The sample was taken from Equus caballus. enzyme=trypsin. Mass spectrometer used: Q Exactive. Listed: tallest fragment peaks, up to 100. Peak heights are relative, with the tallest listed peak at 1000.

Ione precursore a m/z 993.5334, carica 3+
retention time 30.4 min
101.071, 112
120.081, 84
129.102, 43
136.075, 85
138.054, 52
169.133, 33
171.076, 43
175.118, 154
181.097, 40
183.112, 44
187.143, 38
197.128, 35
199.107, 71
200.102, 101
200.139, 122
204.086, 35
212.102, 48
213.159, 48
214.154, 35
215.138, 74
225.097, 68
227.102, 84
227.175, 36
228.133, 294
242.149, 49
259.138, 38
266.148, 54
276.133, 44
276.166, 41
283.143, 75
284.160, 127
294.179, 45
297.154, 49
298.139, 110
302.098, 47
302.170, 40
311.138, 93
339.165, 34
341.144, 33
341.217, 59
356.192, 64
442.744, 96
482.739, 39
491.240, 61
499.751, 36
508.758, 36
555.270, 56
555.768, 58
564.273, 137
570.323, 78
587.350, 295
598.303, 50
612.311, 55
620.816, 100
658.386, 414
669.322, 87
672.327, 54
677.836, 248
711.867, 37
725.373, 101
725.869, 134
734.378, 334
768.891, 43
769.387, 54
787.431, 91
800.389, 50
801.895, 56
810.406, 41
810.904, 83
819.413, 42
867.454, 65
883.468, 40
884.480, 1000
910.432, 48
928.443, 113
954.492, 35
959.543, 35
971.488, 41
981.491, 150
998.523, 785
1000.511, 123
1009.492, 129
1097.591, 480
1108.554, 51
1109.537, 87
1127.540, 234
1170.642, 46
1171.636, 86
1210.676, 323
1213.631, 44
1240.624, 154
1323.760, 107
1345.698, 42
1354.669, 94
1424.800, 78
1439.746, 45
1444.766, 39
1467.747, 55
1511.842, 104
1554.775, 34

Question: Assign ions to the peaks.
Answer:
- 884.480: y8
- 998.523: y9
- 1097.591: y10
- 658.386: y6
- 734.378: b13++
- 1210.676: y11
- 587.350: y5
- 228.133: int LN
- 677.836: b12++
- 1127.540: b10
- 1240.624: b11
- 175.118: y1
- 564.273: b10++
- 725.869: b13-NH3++
- 284.160: int LST-H2O
- 200.139: int LN-CO
- 928.443: b8
- 101.071: immonium Q
- 298.139: int PEA
- 1323.760: y12
- 1511.842: y14
- 725.373: b13-H2O++
- 200.102: int QA
- 620.816: b11++
- 442.744: y8++
- 1354.669: b12
- 787.431: y7
- 1109.537: b10-H2O
- 669.322: b12-NH3++
- 227.102: int PE
- 570.323: y5-NH3
- 1424.800: y13
- 215.138: int LT
- 199.107: int PT
- 867.454: y8-NH3
- 356.192: int QLN
- 491.240: b9-H2O++
- 341.217: int LNL
- 555.768: b10-H2O++ M+1
- 555.270: b10-H2O++
- 1467.747: b13
- 769.387: b14-NH3++
- 672.327: b6
- 800.389: b7
- 242.149: int QL
- 212.102: int NP
- 213.159: int LV
- 910.432: b8-H2O
- 302.098: b3
- 294.179: y5++
- 1439.746: a13
- 768.891: b14-H2O++
- 819.413: b15-H2O++
- 276.166: y2
- 302.170: int LST
- 181.097: int PT-H2O
- 259.138: y2-NH3
- 187.143: int LT-CO
- 227.175: int LL
- 214.154: int QL-CO
- 197.128: int LT-H2O
- 1554.775: b14
- 341.144: int NPE

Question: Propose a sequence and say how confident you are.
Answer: EDGLTRQQAQLNLSTLLVNPEAPTLTR
How sure: 99%
Other possibilities: -

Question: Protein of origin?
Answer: Fatty acid synthase (FASN, F7DDN1), residues 2290 to 2316.

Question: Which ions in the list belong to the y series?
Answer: y1, y2, y5, y6, y7, y8, y9, y10, y11, y12, y13 and y14.

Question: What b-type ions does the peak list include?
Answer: b3, b6, b7, b8, b10, b11, b12, b13 and b14.